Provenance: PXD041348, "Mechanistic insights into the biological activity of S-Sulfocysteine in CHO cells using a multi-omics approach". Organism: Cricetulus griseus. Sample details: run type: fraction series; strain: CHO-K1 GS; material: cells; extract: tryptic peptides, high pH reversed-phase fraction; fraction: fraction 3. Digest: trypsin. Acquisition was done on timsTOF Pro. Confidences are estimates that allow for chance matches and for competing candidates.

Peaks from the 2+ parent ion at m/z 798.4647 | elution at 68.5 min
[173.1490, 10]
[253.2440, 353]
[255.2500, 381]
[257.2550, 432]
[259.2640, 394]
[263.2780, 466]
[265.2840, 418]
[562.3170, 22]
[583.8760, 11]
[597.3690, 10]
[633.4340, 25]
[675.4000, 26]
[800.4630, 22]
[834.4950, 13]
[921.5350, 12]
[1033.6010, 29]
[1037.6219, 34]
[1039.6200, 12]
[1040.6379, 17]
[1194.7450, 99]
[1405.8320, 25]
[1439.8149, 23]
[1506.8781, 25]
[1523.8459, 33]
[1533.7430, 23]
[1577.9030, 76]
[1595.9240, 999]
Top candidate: [TMTpro]-QELSK[TMTpro]PNTA
Match confidence: 90%
PTMs: a TMTpro tag on the N-terminus and a TMTpro tag on K5
Monoisotopic mass: 1594.9176 Da
Explained intensity: 31%
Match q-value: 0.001
Precursor neutral mass: 1594.915 Da
Residues whose order the peaks leave open: Q1-E2, P6-N7
Fragment matches: y(5)+ 834.4950; y(6)+ 921.5350; b(2)+ 562.3170; b(3)+ 675.4000; b(5)+ 1194.7450; b(7)+ 1405.8320; b(8)+ 1506.8781; p+ 1595.9240